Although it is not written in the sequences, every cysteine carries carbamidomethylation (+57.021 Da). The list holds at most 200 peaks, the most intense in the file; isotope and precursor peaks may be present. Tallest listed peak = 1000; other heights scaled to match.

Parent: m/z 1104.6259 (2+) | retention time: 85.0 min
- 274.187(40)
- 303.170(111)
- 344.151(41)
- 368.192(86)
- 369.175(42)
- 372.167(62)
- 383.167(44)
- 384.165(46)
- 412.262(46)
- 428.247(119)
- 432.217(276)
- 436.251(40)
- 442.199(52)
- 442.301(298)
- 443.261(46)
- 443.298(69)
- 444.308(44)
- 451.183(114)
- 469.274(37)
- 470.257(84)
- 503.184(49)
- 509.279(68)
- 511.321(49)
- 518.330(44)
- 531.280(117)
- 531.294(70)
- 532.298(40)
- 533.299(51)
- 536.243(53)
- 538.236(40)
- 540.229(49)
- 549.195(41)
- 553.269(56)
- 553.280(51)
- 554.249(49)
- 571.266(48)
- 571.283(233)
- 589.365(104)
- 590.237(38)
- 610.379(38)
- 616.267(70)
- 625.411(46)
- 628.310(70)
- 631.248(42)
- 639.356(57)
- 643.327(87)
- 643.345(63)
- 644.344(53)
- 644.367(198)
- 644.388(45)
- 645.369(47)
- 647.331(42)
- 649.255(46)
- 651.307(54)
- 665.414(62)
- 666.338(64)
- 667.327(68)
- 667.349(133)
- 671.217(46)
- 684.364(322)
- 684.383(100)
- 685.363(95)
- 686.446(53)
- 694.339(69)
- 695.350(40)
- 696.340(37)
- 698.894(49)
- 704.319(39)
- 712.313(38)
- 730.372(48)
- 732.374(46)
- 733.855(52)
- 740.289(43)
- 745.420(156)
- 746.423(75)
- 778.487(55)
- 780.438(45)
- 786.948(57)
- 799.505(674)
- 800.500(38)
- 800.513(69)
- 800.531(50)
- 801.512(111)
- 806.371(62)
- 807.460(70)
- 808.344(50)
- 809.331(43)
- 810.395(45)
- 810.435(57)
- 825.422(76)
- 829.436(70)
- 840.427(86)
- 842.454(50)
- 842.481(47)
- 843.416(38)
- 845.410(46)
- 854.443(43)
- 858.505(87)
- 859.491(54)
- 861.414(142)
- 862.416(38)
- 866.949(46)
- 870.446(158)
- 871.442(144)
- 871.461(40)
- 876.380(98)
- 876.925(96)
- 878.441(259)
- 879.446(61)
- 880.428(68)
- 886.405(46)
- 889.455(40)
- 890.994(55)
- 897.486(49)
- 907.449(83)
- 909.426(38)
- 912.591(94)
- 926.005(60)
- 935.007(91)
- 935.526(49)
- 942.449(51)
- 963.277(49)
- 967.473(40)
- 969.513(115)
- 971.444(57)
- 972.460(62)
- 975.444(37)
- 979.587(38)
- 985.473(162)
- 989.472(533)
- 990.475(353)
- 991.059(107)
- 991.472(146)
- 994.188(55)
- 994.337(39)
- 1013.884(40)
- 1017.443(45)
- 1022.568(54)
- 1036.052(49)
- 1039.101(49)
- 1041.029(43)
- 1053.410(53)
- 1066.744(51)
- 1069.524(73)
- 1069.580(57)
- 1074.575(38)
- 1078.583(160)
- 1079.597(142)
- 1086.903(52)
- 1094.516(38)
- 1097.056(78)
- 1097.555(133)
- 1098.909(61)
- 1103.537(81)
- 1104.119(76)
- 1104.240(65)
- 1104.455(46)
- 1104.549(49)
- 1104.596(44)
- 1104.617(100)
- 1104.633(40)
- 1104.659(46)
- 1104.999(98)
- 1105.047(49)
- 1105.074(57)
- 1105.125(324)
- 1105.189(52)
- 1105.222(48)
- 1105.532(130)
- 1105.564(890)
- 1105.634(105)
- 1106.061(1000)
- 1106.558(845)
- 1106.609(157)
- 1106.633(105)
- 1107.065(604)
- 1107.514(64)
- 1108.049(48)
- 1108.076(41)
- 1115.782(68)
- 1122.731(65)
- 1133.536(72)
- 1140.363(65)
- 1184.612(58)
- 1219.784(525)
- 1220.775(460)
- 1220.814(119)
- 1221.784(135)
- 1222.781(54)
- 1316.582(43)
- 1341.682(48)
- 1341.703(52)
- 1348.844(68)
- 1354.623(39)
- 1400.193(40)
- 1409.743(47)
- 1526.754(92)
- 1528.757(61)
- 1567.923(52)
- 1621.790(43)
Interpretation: NILSSQSMQPPIIPLFPVVK
Confidence in the match: confident, 99%
Chemical formula: C103H170N24O27S | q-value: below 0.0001 | Neutral mass: 2207.237 Da | Stretches of unproven order: N1-I2, L3-S4, S5-Q6, P11-I12, P14-L15, P17-K20
Fragment matches:
| m/z | ion |
|---|---|
| 799.505 | y7 |
| 989.472 | b9 |
| 1219.784 | y11 |
| 990.475 | b9 isotope |
| 442.301 | y4 |
| 991.472 | b9 2nd isotope |
| 861.414 | b8 |
| 428.247 | b4 |
| 991.059 | y18^2+ |
| 589.365 | y5 |
| 1104.617 | precursor^2+ |
| 912.591 | y8 |
| 800.513 | y7 isotope |
| 1122.731 | y10 |
| 643.345 | b6 |
| 972.460 | b9-17 |
| 926.005 | y17-17^2+ |
| 971.444 | b9-18 |
| 890.994 | y16^2+ |
| 644.344 | b6 isotope |
| 1039.101 | y19-17^2+ |
| 730.372 | b7 |
| 1409.743 | b13 |
| 443.261 | internal-FPVV |
| 518.330 | internal-PPIIP |
| 843.416 | b8-18 |
| 862.416 | b8 isotope |
Likely also present: GQSQGLIWDFGYLTLVEQR, 2+, precursor 1105.56. Ions: y3 432.217, b6 571.283, y5 644.367, b7 684.364, y6 745.420, y7 858.505, b8 870.446, b9 985.473, y9 1078.583, y12 1526.754

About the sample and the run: Organism(s): Homo sapiens. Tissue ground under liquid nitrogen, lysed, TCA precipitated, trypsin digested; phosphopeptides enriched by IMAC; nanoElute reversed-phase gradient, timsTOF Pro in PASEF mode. Sample details: material: esophagogastric junction tissue. Proteins were cut into peptides with trypsin.